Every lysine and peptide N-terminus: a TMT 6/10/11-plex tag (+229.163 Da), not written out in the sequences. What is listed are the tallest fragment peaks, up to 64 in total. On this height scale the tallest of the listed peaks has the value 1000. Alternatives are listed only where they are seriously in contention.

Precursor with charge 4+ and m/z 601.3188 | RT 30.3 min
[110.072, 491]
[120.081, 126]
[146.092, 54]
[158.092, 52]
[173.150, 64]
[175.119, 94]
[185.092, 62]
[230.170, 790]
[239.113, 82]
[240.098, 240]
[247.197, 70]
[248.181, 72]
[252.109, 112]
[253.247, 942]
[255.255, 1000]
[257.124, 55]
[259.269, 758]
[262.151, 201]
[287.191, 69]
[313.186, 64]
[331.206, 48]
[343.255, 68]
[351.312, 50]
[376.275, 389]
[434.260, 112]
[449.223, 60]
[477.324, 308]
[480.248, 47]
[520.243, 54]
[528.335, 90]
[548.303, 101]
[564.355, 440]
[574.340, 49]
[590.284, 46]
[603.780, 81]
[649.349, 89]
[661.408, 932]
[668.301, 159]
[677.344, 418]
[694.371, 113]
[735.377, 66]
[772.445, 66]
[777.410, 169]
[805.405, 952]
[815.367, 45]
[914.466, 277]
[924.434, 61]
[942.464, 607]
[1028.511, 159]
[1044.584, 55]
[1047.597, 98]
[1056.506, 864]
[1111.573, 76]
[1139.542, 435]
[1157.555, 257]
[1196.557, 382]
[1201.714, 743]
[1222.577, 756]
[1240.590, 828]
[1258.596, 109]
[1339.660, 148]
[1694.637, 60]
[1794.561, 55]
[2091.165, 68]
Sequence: GFNEQHNTTVQQQPSTK (confident)
Modified residues: only the fixed ones; Elemental formula: C97[13C]8H166N28[15N]2O34; Matched intensity: 58%; Bonds covered: 13 of 16; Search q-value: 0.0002; Protein match: Stearoyl-CoA 9-desaturase (KIW84_064638, A0A9D5A9E1); Residues: 47-63; Taxon: Pisum sativum; Precursor neutral mass: 2401.246 Da
Fragment annotation: 376.275 y1+; 477.324 y2+; 564.355 y3+; 661.408 y4+; 331.206 y4++; 287.191 b1+; 434.260 b2+; 548.303 b3+; 677.344 b4+; 805.405 b5+; 942.464 b6+; 1056.506 b7+; 1157.555 b8+; 1258.596 b9+; 772.445 y5-NH3+; 520.243 b7-NH3++; 1139.542 b8-H2O+; 1240.590 b9-H2O+; 1339.660 b10-H2O+; 649.349 a4+; 777.410 a5+; 914.466 a6+; 1028.511 a7+; 185.092 int. PS; 252.109 int. HN; 257.124 int. QQ; 110.072 Imm-H; 120.081 Imm-F; 230.170 intact tag

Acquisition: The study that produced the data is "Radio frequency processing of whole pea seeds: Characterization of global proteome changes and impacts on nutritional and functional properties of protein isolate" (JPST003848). Organism of origin: Lathyrus oleraceus subsp. oleraceus. Sample conditions: material: seed protein isolate. Enzyme: trypsin. The data come from Q Exactive.